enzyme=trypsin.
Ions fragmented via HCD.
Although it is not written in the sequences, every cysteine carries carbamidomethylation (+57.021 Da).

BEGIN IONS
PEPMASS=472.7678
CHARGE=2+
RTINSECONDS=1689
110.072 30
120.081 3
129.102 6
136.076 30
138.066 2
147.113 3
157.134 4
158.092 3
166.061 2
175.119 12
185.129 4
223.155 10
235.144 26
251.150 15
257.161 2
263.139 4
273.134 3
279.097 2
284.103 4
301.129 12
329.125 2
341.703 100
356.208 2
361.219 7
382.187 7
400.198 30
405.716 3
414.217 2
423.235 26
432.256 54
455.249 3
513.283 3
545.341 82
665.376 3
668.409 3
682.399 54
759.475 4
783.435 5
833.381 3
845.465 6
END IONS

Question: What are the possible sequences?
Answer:
* VYHLASVR: 99%

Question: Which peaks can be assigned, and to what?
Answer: imm. H = 110.072 | imm. Y = 136.076 | LA-CO internal = 157.134 | y1-NH3 = 158.092 | y1 = 175.119 | LA internal = 185.129 | HL-CO internal = 223.155 | a2 = 235.144 | HL internal = 251.150 | y2-NH3 = 257.161 | b2 = 263.139 | YH-CO internal = 273.134 | YH internal = 301.129 | y6++ = 341.703 | y3 = 361.219 | b3-H2O = 382.187 | b3 = 400.198 | y7++ = 423.235 | y4 = 432.256 | b4 = 513.283 | y5 = 545.341 | y6-NH3 = 665.376 | y6 = 682.399 | y7 = 845.465